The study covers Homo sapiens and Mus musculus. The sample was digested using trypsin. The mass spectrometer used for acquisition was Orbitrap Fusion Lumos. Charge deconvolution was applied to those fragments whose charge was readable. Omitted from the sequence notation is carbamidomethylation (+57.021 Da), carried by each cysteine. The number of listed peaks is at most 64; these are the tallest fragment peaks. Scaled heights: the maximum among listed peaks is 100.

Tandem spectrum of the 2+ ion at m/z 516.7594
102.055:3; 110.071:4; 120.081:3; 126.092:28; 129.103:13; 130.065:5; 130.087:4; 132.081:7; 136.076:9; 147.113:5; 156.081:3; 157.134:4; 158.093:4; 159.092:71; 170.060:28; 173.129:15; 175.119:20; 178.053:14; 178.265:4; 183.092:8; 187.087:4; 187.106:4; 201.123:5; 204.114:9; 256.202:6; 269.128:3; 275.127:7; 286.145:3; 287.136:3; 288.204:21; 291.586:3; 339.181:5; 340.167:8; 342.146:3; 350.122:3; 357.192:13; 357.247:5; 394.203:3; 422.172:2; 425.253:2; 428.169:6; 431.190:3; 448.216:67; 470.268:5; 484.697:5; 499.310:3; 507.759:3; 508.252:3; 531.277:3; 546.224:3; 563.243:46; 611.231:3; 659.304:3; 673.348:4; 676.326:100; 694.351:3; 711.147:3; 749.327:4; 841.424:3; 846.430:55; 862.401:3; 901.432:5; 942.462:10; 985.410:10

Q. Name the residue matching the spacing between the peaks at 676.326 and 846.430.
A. Here the gap is 170.104, a match for lysine (K) with acetylation with its residue mass of 170.106.

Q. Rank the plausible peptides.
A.
1) WK[Acetyl]IDGSER - 90%

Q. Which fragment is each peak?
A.
175.119 y1
448.216 y4
563.243 y5
676.326 y6
846.430 y7
357.192 b2
158.093 y1-NH3
287.136 y2-NH3
431.190 y4-NH3
659.304 y6-NH3
339.181 b2-H2O
340.167 b2-NH3
507.759 p-H2O++
508.252 p-NH3++
102.055 immonium E
126.092 immonium K(ac)-NH3
159.092 immonium W